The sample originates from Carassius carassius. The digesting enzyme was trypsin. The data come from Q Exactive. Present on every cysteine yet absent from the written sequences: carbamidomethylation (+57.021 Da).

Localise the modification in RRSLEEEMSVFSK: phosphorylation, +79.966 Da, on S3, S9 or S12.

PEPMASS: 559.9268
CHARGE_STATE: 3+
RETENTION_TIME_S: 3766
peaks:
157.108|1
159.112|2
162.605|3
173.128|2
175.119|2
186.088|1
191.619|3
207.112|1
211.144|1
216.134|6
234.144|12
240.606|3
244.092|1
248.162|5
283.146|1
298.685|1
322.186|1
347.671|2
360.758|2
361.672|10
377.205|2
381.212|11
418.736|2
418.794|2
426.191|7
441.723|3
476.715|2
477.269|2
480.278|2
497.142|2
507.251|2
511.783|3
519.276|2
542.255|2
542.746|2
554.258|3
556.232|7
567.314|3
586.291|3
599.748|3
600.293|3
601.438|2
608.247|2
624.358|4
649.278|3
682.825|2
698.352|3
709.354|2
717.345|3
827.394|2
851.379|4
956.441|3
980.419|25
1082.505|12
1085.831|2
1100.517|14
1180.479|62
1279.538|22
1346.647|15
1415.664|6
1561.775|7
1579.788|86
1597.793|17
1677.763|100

Ion(s) b5^2 at 361.672, b8^2 at 556.232 and b7 at 980.419: match for S3, no match for S9. y2 at 234.144, y3 at 381.212 and b7 at 980.419 can be matched with the modification on S3, but not with it on S12. site: S3 | peptide: RRS[Phospho]LEEEMSVFSK.

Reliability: confident
Matched peaks: 157.11 is b2^2, 191.62 is b3-H3PO4^2, 216.13 is y2-H2O, 234.14 is y2, 240.61 is b3^2, 248.16 is b4-H3PO4^2, 361.67 is b5^2, 377.21 is b6-H3PO4^2, 381.21 is y3, 426.19 is b6^2, 441.72 is b7-H3PO4^2, 480.28 is y4, 554.26 is prec-NH3^3, 556.23 is b8^2, 567.31 is y5, 599.75 is b9^2, 600.29 is b10-H3PO4^2, 624.36 is b5-H3PO4, 649.28 is b10^2, 698.35 is y6, 717.35 is b12-H3PO4^2, 827.39 is y7, 851.38 is b6, 956.44 is y8, 980.42 is b7, 1100.52 is b9-H3PO4, 1180.48 is b9-H2O, 1279.54 is b10-H2O, 1346.65 is b11-H3PO4, 1677.76 is prec